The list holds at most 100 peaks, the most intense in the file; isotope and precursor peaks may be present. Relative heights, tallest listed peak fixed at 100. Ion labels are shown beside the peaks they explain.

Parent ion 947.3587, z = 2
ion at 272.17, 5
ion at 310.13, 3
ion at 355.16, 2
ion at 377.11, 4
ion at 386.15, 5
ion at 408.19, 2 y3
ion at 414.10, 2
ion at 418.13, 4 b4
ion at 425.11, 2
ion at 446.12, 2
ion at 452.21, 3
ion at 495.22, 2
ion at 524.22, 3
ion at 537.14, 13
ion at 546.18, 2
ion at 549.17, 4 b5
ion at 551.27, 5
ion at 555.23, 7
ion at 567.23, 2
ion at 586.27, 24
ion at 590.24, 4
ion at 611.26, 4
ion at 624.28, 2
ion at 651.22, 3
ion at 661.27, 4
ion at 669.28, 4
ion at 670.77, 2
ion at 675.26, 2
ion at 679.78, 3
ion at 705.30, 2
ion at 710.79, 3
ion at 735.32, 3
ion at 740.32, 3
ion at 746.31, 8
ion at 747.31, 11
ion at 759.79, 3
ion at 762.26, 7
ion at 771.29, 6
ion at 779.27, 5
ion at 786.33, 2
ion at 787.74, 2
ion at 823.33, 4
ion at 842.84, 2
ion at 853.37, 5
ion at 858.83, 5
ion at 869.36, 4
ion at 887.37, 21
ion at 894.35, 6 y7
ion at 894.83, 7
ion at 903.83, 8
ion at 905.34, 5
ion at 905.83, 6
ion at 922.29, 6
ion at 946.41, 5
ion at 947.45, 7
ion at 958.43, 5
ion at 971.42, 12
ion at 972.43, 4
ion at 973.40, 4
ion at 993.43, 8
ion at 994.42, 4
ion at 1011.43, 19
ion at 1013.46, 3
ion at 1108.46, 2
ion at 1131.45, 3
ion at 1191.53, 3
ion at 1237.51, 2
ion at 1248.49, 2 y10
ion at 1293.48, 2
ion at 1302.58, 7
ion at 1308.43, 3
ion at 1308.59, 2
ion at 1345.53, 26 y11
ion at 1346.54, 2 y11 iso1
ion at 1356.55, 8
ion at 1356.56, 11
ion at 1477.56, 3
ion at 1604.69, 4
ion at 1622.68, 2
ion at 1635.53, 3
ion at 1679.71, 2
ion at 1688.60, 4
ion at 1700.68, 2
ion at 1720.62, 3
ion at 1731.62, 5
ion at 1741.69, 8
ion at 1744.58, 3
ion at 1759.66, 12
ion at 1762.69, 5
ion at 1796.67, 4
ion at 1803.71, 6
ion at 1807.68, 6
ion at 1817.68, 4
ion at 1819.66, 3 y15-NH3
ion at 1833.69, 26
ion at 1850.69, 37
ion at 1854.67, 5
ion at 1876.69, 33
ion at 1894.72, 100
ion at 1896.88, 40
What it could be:
#1 GC(cam)AEMPPPC(cam)C(cam)NPDTC(cam)K | 0.90
Mods: carbamidomethylation on C2, carbamidomethylation on C9, carbamidomethylation on C10 and carbamidomethylation on C15
Chemical formula: C73H116N22O27S5
Calculated mass: 1892.6984 Da
Mass error: +2.4 ppm
Intensity explained: 7%
Cleavages seen: 5 of 15
Protein match: Disintegrin and metalloproteinase domain-containing protein 2 (Adam2, Q60718)
Taxon: Mus musculus
Residues whose order the peaks leave open: G1-E4, P7-C9, C10-D13, T14-K16

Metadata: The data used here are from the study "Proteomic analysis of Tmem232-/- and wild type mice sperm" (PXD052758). The sample was sourced from Mus musculus. Sample conditions: material: sperm from caudal epididymis; time: 8 weeks old; multiplexed genotypes: Tmem232 knockout and wild type. The protease here was trypsin. Recorded on timsTOF Pro. Peaks come from MaxQuant's processed lists, in which most multiply charged fragments are given as 1+.